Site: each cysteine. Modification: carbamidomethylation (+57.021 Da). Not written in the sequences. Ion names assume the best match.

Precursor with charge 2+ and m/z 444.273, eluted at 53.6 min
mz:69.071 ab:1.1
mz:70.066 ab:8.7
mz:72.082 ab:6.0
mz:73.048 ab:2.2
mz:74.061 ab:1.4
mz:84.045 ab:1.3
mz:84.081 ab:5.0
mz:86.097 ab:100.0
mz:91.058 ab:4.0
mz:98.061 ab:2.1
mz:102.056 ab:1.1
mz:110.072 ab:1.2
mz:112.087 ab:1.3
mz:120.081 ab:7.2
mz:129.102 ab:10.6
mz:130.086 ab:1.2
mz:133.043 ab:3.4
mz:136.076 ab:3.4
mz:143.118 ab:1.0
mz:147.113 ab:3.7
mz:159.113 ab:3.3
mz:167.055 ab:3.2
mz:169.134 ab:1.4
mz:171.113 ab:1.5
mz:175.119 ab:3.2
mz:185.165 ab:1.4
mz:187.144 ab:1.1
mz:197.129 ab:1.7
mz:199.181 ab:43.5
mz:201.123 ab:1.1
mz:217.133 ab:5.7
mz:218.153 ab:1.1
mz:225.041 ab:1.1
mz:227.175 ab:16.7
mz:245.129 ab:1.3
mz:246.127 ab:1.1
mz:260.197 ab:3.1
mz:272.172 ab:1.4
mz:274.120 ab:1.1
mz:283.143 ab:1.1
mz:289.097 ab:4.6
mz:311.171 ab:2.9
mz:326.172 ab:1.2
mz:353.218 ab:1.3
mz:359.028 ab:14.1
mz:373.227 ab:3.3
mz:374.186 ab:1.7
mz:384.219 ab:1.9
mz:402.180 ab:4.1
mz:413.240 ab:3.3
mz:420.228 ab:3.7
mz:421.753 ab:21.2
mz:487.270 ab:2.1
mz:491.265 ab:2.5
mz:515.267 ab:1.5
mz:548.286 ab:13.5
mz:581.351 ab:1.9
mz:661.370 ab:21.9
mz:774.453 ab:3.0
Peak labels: imm. K-NH3 (84.081), imm. L/I (86.097), y1-H2O (129.102), y1-NH3 (130.086), imm. C(cam) (133.043), internal LG-CO (143.118), y1 (147.113), internal LG (171.113), a2 (199.181), b2 (227.175), internal CL-CO (246.127), y2 (260.197), internal CL (274.120), internal GAC (289.097), internal LGAC (402.180), y3 (420.228), y4 (491.265), y5 (548.286), y6 (661.370), y7 (774.453)
Possible sequences: {"LLLGACLK": "near certain, 99%"}
Molecular formula: C40H74N10O10S; Explained intensity: 66%; Measured neutral mass: 886.531 Da; Order not shown by the fragments: none

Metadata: The origin of the sample is Myxococcus xanthus DK 1622. Conditions of this sample: strain: DK1622 derivative. Peptides were produced with trypsin as the protease. Instrument for these spectra: Q Exactive.